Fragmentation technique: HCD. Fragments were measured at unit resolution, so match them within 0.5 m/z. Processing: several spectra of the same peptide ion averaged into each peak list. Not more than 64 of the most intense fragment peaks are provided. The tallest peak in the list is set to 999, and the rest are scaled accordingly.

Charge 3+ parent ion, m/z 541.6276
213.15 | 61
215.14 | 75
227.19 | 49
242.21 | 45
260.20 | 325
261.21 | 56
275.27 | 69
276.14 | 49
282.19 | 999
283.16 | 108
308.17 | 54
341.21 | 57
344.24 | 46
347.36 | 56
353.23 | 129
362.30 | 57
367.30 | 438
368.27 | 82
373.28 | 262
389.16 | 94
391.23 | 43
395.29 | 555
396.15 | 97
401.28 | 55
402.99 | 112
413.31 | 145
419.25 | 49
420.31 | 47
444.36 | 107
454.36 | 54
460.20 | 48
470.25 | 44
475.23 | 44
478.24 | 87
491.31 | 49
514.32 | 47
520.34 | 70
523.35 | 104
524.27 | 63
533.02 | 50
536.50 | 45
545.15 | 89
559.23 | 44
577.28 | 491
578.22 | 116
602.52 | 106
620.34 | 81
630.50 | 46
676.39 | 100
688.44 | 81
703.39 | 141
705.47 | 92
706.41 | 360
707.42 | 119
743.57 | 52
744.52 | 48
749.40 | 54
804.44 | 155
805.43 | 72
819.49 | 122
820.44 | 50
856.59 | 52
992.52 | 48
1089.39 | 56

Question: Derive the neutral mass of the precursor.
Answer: 1621.861 Da, found by subtracting 1.00728 from the m/z and multiplying the difference by 3.

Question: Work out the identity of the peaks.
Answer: 389.16 = y3 +LTR; 520.34 = y4 +M; 706.41 = y6 +EG; 819.49 = y7 +I; 391.23 = b4; 478.24 = b5 +S; 676.39 = b7 +VV; 804.44 = b8 +Q; 402.99 = b8(2+); 688.44 = y6-H2O; 373.28 = b4-H2O; 460.20 = b5-H2O; 577.28 = y5 or b6; 707.42 = y6+i; 805.43 = b8+i; 820.44 = y7+i

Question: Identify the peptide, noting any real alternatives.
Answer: VPGHSVVQIEGMLTR
ID confidence: 99%

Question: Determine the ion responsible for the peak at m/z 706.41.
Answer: The peak at m/z 706.41 belongs to y6, i.e. the last 6 residues (EGMLTR), charge 1+.

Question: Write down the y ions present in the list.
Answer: y3, y4, y6 and y7.

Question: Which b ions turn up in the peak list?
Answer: b4, b5, b7 and b8.

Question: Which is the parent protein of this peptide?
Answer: Glycine dehydrogenase (decarboxylating) (gcvP, P33195), residues 734 to 748.